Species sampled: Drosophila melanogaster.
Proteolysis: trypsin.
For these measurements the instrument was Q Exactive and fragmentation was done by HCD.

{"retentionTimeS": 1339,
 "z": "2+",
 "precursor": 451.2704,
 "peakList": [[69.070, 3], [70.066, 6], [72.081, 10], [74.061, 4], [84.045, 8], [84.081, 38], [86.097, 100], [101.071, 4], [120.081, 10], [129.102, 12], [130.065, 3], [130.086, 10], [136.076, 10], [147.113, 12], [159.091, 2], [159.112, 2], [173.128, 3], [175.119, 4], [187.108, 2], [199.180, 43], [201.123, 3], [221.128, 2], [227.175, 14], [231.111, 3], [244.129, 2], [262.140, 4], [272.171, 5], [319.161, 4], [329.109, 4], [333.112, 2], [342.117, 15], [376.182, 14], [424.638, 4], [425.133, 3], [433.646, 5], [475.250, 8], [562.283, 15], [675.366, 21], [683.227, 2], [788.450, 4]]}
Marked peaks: 86.097 L/I immonium; 199.180 a2+; 84.081 K-NH3 immonium; 675.366 y7+; 562.283 y6+; 376.182 y4+; 227.175 b2+; 129.102 y1-H2O+; 147.113 y1+; 72.081 V immonium; 130.086 y1-NH3+; 475.250 y5+; 262.140 y2+; 319.161 y3+; 788.450 y8+; 201.123 int. LS; 173.128 int. LS-CO; 244.129 y2-H2O+; 159.112 int. SV-CO; 187.108 int. SV
Peptide matches:
- ILLSVGGDK (prob. 99%)
Modified residues: none
Molecular formula: C40H72N10O13
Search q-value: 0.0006
Precursor neutral mass: 900.526 Da
Order not fixed by the main ion series: none